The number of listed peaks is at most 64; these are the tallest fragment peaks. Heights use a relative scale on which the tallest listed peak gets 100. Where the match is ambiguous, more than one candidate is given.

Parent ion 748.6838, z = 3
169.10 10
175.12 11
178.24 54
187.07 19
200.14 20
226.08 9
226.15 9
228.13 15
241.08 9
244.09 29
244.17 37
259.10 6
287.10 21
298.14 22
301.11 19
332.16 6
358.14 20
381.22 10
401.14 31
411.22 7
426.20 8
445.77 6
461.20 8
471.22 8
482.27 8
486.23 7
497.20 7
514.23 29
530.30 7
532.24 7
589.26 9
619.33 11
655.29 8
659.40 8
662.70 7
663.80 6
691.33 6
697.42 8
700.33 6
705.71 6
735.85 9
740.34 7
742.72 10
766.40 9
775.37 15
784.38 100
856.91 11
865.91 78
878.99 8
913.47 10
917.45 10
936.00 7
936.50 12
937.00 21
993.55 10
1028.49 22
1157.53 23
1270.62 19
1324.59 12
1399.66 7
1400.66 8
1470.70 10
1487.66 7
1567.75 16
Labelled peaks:
mz,ion
244.17,y2 +PK
381.22,y3 +H
482.27,y4 +T
619.33,y5 +H
766.40,y6 +F
913.47,y7 +F
1028.49,y8 +D
1157.53,y9 +E
1270.62,y10 +L
1399.66,y11 +E
700.33,y11++
1470.70,y12 +A
735.85,y12++
1567.75,y13 +P
784.38,y13++
865.91,y14++ +Y
287.10,b3 +[+43.0058]-GGE
401.14,b4 +N
514.23,b5 +I
226.15,y2-H2O
691.33,y11-H2O++
775.37,y13-H2O++
856.91,y14-H2O++
497.20,b5-NH3
259.10,a3
486.23,a5
169.10,int. PA
187.07,int. GE
200.14,int. NI-CO
226.08,int. EN-H2O
228.13,int. NI
244.09,int. EN
298.14,int. PAE
301.11,int. GEN
332.16,int. YPA
411.22,int. PAEL
461.20,int. YPAE
655.29,int. PAELED
1400.66,y11 iso1
First choice: [+43.0058]-GGENIYPAELEDFFHTHPK
Conf.: 0.55

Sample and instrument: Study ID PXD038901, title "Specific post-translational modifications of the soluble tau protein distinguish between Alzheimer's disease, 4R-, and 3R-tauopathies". The material is from Homo sapiens. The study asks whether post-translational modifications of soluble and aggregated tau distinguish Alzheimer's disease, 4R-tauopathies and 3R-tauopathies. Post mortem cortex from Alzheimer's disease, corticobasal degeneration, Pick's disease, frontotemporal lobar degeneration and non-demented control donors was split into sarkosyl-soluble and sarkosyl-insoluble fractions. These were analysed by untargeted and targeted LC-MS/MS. Experimental condition: material: post mortem brain cortex. The peptides result from digestion with trypsin. Fragmentation by HCD; spectra measured on Orbitrap Fusion Lumos.